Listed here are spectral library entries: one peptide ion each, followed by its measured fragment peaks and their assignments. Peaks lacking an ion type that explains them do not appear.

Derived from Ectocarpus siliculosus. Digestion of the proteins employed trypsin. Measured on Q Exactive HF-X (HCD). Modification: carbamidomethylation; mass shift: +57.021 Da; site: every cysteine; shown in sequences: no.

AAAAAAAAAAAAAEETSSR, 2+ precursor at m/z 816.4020
'115.087','5' a2
'143.082','17' b2
'175.119','14' y1
'214.119','55' b3
'257.160','17' a4
'262.151','5' y2
'285.156','73' b4
'328.197','26' a5
'349.183','9' y3
'356.193','92' b5
'399.235','20' a6
'427.230','100' b6
'450.231','14' y4
'470.272','10' a7
'480.257','6' b7-H2O
'498.267','87' b7
'541.311','5' a8
'551.293','7' b8-H2O
'569.304','68' b8
'579.273','15' y5
'622.335','4' b9-H2O
'640.341','41' b9
'708.314','17' y6
'711.378','23' b10
'779.352','35' y7
'782.417','9' b11
'807.405','4' p-H2O^2
'850.390','51' y8
'921.426','61' y9
'992.463','72' y10
'1063.500','72' y11
'1134.538','68' y12
'1205.576','53' y13
'1276.613','38' y14
'1347.652','16' y15
Estimated probability: 99%